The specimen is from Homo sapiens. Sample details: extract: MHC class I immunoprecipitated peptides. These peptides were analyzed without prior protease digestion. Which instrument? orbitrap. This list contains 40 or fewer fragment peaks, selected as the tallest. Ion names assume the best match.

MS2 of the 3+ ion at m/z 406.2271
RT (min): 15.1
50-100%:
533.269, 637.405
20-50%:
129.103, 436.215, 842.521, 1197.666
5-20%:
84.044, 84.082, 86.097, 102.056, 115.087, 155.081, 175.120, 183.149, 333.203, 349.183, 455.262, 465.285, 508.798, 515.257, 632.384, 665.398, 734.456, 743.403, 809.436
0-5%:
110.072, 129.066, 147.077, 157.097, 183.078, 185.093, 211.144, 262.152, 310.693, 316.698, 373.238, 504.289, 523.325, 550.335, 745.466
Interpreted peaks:
mz,ion
175.120,y1 +R
504.289,y4 +SNK
632.384,y5 +K
316.698,y5++
745.466,y6 +L
373.238,y6++
842.521,y7 +P
465.285,y8++ +S
508.798,y9++ +S
183.078,b2-H2O
102.056,a1
84.044,immonium E-H2O
84.082,immonium K-NH3
86.097,immonium L/I
Proposed peptides:
* EASSPLKSNKR, probability 0.99
PTMs: none
Formula: C50H89N17O18
Explained intensity: 24%
Bonds covered: 7 of 10
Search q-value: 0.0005
Protein: Arginine-glutamic acid dipeptide repeats protein (RERE, Q9P2R6)
Precursor neutral mass: 1215.659 Da